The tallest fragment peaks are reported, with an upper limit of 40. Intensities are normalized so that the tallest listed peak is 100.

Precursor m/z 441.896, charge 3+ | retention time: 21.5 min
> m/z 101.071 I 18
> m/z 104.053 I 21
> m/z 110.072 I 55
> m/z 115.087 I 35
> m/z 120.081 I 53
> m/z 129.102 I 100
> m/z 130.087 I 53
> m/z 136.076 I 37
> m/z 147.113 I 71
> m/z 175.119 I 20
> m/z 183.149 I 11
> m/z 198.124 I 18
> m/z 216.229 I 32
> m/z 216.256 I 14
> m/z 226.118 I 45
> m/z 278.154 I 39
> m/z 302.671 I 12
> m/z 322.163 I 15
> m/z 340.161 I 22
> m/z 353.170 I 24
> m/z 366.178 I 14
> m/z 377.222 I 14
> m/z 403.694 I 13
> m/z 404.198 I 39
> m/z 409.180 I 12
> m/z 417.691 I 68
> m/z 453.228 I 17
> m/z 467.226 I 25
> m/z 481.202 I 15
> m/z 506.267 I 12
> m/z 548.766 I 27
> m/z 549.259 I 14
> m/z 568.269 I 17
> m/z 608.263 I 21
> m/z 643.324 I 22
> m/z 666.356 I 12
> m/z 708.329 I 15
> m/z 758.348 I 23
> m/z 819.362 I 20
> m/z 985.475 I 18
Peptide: LPQNIDHEVMK (secure, 99%)
PTMs: none | Formula: C57H94N16O18S | Calculated mass: 1322.6653 Da | Intensity explained: 54% | Cleavages seen: 8 of 10 | Protein match: RNA binding protein EWS (EmuJ_001020700, A0A068YD99) | Observed mass: 1322.666 Da
Marked peaks:
> m/z 101.071 I 18 Q immonium
> m/z 104.053 I 21 M immonium
> m/z 110.072 I 55 H immonium
> m/z 115.087 I 35 ?
> m/z 120.081 I 53 ?
> m/z 129.102 I 100 y1-H2O
> m/z 130.087 I 53 y1-NH3
> m/z 136.076 I 37 ?
> m/z 147.113 I 71 y1
> m/z 175.119 I 20 ?
> m/z 183.149 I 11 a2
> m/z 198.124 I 18 ?
> m/z 216.229 I 32 ?
> m/z 216.256 I 14 ?
> m/z 226.118 I 45 ?
> m/z 278.154 I 39 y2
> m/z 302.671 I 12 ?
> m/z 322.163 I 15 y5 2+
> m/z 340.161 I 22 internal PQN
> m/z 353.170 I 24 ?
> m/z 366.178 I 14 internal IDH
> m/z 377.222 I 14 y3
> m/z 403.694 I 13 ?
> m/z 404.198 I 39 y10 3+
> m/z 409.180 I 12 ?
> m/z 417.691 I 68 ?
> m/z 453.228 I 17 ?
> m/z 467.226 I 25 ?
> m/z 481.202 I 15 internal DHEV
> m/z 506.267 I 12 y4
> m/z 548.766 I 27 y9-NH3 2+
> m/z 549.259 I 14 ?
> m/z 568.269 I 17 internal PQNID
> m/z 608.263 I 21 ?
> m/z 643.324 I 22 y5
> m/z 666.356 I 12 ?
> m/z 708.329 I 15 ?
> m/z 758.348 I 23 y6
> m/z 819.362 I 20 ?
> m/z 985.475 I 18 y8

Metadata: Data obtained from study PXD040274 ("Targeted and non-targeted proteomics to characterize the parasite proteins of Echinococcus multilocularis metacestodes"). Taxonomy: Echinococcus multilocularis. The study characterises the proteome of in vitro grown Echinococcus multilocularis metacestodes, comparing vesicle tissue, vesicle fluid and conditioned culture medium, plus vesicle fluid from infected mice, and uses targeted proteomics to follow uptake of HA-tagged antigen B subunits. Sample conditions: material: metacestode vesicle tissue; method: nanoLC C18, Q Exactive, data-dependent label-free. The proteins were cleaved with trypsin. Fragmentation by HCD.